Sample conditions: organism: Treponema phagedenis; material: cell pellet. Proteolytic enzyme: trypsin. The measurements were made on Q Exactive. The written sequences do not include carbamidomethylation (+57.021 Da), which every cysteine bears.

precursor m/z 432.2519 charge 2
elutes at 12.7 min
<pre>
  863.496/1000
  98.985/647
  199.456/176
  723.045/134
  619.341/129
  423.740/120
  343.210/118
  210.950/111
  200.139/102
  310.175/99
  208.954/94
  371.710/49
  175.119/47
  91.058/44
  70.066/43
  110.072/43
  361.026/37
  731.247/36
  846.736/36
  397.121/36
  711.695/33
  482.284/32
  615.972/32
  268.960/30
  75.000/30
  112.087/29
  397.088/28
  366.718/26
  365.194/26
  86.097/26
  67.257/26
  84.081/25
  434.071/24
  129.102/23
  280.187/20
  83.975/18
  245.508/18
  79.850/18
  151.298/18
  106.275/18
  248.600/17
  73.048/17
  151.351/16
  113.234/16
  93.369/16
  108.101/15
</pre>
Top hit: NLHRPAR
Match probability: 80%
Observed mass: 862.489 Da
Fragment matches: 70.066: imm P, 86.097: imm L/I, 110.072: imm H, 112.087: imm R-NH3, 175.119: y1, 200.139: a2, 310.175: y5-NH3++, 343.210: y3, 365.194: b3, 366.718: y6-NH3++, 423.740: precursor-NH3++, 482.284: y4-NH3, 619.341: y5-NH3, 863.496: precursor